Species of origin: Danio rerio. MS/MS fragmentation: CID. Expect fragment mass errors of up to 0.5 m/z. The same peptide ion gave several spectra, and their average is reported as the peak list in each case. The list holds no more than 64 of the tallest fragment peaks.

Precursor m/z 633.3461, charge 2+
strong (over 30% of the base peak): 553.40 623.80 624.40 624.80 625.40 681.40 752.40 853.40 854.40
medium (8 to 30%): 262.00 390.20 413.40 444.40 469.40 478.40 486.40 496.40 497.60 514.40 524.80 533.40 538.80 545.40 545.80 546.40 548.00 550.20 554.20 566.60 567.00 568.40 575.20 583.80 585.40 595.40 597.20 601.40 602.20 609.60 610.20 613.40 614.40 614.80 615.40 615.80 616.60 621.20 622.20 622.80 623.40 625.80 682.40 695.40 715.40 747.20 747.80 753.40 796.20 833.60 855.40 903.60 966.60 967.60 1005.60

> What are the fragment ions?
262.00 -> y2, 390.20 -> y3, 413.40 -> b4, 496.40 -> b5-H2O, 514.40 -> b5, 533.40 -> y9++, 553.40 -> y4, 585.40 -> b6, 624.40 -> p-H2O++, 681.40 -> y5, 682.40 -> y5 13C, 695.40 -> b7-H2O, 752.40 -> y6, 753.40 -> y6 13C, 853.40 -> y7, 854.40 -> y7 13C, 966.60 -> y8

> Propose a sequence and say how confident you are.
VTVLTAQYQSR (99%)